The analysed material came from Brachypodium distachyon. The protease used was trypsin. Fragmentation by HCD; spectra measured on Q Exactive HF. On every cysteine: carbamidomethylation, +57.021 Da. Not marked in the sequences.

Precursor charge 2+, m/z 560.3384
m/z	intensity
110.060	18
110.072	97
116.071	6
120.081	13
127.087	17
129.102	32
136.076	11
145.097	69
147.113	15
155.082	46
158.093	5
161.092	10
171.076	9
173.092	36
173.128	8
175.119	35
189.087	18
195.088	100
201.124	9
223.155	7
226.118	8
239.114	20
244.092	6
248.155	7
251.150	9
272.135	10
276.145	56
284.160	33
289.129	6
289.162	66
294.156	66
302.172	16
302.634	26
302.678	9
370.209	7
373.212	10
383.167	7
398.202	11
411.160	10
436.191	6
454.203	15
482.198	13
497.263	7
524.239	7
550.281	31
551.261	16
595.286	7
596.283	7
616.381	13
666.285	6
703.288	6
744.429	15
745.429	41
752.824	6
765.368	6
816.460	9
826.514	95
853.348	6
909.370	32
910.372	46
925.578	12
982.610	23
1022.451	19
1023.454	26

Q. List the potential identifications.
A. HGVPIATVAVR
Posterior probability: 0.99

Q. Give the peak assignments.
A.
* 175.119 = y1
* 616.381 = y6
* 826.514 = y8
* 925.578 = y9
* 982.610 = y10
* 195.088 = b2
* 294.156 = b3
* 158.093 = y1-NH3
* 276.145 = b3-H2O
* 110.072 = imm(H)

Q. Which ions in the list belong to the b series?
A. b2 and b3.

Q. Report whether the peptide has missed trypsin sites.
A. None.

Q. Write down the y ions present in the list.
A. y1, y6, y8, y9 and y10.